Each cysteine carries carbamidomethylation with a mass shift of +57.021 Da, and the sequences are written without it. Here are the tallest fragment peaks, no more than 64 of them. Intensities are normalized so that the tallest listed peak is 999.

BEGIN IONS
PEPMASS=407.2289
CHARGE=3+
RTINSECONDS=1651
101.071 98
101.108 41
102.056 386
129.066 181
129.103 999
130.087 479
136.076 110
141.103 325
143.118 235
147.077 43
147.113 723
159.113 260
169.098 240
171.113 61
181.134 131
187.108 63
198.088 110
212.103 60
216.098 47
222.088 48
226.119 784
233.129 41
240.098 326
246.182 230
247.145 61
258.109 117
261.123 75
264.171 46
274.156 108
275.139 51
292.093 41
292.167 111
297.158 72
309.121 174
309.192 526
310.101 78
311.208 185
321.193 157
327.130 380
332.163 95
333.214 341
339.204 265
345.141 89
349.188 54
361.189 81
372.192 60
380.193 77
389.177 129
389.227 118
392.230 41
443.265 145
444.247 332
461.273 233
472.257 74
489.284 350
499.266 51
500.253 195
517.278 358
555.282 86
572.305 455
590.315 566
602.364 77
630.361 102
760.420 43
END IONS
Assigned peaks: 129.103 is y1-H2O; 226.119 is internal-PAG; 147.113 is y1; 590.315 is y5; 130.087 is y1-NH3; 572.305 is y5-H2O; 102.056 is immonium E; 327.130 is internal-EQS-H2O; 517.278 is b5; 489.284 is a5; 333.214 is y3; 444.247 is y4-NH3; 339.204 is internal-PAGL; 461.273 is y4; 246.182 is y2; 500.253 is b5-NH3; 443.265 is y4-H2O; 292.167 is b2; 136.076 is immonium Y; 274.156 is b2-H2O; 630.361 is b6; 101.071 is immonium Q; 332.163 is internal-YPA; 345.141 is internal-EQS; 602.364 is a6; 372.192 is b3-NH3; 499.266 is b5-H2O; 275.139 is b2-NH3; 264.171 is a2; 760.420 is y7; 101.108 is a1
Shortlist:
1) KYPAGLEQSVK	99%
Mods: none
Monoisotopic mass: 1218.6608 Da
Precursor error: +3.3 ppm
Matched intensity: 66%
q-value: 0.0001
Precursor neutral mass: 1218.665 Da
Order not fixed by the main ion series: K1-Y2, P3-A4

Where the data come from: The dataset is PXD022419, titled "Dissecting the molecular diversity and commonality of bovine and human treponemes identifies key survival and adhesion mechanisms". Recorded for this sample: organism: Treponema sp. T19; material: cell pellet. Protein digestion was performed with trypsin. Instrument | Q Exactive.